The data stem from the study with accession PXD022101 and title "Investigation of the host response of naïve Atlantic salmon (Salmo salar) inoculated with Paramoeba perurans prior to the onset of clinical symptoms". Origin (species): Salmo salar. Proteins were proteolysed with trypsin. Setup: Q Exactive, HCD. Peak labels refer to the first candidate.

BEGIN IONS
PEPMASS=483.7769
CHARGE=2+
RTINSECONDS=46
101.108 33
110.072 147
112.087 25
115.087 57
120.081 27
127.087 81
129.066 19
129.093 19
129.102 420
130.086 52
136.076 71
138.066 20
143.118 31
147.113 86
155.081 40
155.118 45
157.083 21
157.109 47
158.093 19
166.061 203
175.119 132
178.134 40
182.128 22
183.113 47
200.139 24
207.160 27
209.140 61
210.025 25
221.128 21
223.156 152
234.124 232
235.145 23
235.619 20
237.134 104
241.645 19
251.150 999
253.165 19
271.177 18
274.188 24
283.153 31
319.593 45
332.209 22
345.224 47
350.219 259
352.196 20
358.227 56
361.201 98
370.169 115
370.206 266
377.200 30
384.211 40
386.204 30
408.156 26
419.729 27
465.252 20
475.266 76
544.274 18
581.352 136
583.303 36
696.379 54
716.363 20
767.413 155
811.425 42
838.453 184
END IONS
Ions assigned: a1 (101.11), H immonium (110.07), R-17 immonium (112.09), y1-18 (157.11), y1-17 (158.09), y1 (175.12), b2-18 (182.13), b2-17 (183.11), b2 (200.14), y4^2 (241.65), b3-18 (253.17), b3 (271.18), y2 (274.19), y3 (345.22), y7^2 (384.21), b4 (386.20), y8^2 (419.73), y4-17 (465.25), p-17^2 (475.27), y5 (581.35), y6 (696.38), y7 (767.41), y8 (838.45)
Possible identities: {"KAADVHAVR": "near certain, 99%"}
Modified residues: none; Calculated mass: 965.5407 Da; Precursor error: -1.5 ppm; Intensity explained: 25%; Measured neutral mass: 965.539 Da